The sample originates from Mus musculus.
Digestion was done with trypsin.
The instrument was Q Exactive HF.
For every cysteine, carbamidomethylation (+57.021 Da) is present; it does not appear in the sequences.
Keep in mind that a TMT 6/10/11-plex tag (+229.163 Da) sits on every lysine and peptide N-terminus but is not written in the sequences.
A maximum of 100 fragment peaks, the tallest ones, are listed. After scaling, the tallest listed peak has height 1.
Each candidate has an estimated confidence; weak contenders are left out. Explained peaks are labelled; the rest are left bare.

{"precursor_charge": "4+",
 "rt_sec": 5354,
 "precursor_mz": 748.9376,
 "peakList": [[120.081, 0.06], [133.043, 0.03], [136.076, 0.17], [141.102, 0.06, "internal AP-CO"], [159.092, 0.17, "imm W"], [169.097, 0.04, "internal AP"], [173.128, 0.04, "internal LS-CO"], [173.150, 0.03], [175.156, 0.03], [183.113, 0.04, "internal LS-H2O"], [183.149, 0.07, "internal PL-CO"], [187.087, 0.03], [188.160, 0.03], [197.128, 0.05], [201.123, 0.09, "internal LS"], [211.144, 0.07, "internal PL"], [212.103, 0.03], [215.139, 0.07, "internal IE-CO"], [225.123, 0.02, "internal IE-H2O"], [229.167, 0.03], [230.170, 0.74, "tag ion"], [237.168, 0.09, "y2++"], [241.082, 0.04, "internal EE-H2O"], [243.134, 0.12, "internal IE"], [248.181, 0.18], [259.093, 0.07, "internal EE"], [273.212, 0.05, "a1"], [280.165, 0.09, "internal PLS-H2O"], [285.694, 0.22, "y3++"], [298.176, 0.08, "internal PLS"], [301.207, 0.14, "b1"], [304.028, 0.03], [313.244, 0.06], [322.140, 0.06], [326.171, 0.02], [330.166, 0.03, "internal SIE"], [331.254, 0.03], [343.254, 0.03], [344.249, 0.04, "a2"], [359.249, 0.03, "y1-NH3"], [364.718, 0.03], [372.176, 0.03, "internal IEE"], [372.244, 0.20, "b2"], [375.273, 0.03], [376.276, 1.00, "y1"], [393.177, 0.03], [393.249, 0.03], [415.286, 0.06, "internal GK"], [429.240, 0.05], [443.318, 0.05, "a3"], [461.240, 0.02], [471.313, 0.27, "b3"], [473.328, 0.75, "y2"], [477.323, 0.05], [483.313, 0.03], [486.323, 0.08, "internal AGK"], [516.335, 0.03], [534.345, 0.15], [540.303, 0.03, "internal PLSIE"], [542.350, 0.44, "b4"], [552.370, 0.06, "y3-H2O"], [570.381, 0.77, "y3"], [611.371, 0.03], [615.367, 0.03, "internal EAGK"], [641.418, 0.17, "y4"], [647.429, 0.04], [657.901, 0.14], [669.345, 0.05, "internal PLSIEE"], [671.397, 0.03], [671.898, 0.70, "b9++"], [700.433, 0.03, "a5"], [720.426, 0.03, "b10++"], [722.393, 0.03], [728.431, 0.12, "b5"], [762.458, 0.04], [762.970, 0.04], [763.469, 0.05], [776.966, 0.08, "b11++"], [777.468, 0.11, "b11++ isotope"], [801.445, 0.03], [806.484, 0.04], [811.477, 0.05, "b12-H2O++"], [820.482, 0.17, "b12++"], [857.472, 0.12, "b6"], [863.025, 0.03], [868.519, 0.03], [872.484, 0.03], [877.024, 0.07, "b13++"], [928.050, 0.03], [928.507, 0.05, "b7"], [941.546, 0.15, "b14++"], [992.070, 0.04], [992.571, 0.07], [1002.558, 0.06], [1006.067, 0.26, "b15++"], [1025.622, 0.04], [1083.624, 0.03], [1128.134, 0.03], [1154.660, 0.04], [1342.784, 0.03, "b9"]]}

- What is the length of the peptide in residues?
  22 residues in total.

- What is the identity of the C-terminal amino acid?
  K = lysine.

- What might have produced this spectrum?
  AAVAWEAGKPLSIEEIEVAPPK (very high)